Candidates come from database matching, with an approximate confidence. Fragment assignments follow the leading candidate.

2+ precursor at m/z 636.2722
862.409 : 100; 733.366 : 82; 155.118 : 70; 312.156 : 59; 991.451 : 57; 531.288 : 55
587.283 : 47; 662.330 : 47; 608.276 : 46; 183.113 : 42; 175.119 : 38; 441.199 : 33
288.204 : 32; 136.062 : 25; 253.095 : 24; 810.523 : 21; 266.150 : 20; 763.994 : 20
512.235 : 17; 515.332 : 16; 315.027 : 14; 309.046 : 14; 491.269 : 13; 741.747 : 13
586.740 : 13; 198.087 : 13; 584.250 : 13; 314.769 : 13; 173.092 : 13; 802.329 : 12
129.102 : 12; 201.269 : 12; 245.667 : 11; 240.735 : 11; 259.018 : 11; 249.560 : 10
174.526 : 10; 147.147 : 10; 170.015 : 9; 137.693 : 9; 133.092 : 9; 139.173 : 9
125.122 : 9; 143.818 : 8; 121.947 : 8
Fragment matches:
  175.119 y1
  183.113 b2-H3PO4
  253.095 a2
  288.204 y2
  312.156 b3-H3PO4
  441.199 b4-H3PO4
  512.235 b5-H3PO4
  531.288 y4
  587.283 parent-H3PO4^2+
  662.330 y5
  733.366 y6
  862.409 y7
  991.451 y8
Ranking:
  S[Phospho]IEEAMNEIR, very strong, 99%
Modifications: phosphorylation on S1; Error: +2.7 ppm; Intensity explained: 56%; Backbone bonds with an ion: 7 of 9; Species: Mus musculus; Order not fixed by the main ion series: S1-I2, N7-E8

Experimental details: Sample: Mus musculus. Experimental condition: material: cerebellar neural progenitor cells (primary culture); extract: phosphopeptides. Digestion protease: trypsin. Instrument for these spectra: LTQ Orbitrap Elite.